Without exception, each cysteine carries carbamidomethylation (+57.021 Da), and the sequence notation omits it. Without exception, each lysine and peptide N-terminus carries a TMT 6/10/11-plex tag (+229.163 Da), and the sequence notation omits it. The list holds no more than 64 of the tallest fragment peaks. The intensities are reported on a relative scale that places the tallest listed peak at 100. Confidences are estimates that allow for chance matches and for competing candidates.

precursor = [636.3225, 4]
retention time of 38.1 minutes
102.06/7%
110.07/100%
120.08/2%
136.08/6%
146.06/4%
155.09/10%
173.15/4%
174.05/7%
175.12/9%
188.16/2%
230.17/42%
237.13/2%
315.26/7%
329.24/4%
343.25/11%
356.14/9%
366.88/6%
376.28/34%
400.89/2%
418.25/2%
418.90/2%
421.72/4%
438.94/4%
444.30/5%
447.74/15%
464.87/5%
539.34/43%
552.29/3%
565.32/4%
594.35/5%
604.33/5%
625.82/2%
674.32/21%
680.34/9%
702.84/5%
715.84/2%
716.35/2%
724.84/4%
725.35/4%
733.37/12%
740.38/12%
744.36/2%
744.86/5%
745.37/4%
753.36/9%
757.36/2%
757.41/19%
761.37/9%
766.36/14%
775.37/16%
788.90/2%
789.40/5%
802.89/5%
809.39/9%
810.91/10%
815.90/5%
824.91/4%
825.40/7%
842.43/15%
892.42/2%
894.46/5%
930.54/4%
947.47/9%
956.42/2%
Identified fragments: 376.28 (y1), 539.34 (y2), 757.41 (y3), 894.46 (y4), 447.74 (y4++), 343.25 (b1), 444.30 (b2), 604.33 (b3), 733.37 (b4), 947.47 (b6), 552.29 (b7++), 674.32 (b9++), 724.84 (b10++), 775.37 (b11++), 824.91 (b12++), 740.38 (y3-NH3), 789.40 (y10-H2O++), 715.84 (b10-H2O++), 766.36 (b11-H2O++), 815.90 (b12-H2O++), 315.26 (a1), 237.13 (internal VH), 356.14 (internal HW[Dioxidation]), 102.06 (imm(E)), 110.07 (imm(H)), 136.08 (imm(Y)), 230.17 (whole tag), 716.35 (b10-H2O++ iso1), 725.35 (b10++ iso1), 825.40 (b12++ iso1)
Sequence: LTCEVDREDTTVHW[Dioxidation]YK
Assignment confidence: 90%
Runners-up: none
PTMs: dioxidation on W14; Calculated monoisotopic mass: 2541.2575 Da; Mass error: +1.3 ppm; Bond coverage: 13 of 15; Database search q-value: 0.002; Source protein: Obscurin-like protein 1 (Obsl1, D3YYU8); Protein positions: 827-842; Species: Mus musculus; Precursor neutral mass: 2541.261 Da

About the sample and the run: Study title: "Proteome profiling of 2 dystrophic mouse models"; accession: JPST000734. Organism: Mus musculus. Recorded for this sample: strain: C57BL/6 background; material: tibialis anterior muscle; health: mixed: healthy and Duchenne muscular dystrophy models; multiplexed genotypes: wild type, mdx, mdx52 (3 mice each); fraction: IEF fraction 69. The proteins had been digested by trypsin. The instrument was Q Exactive, and the fragmentation method was HCD.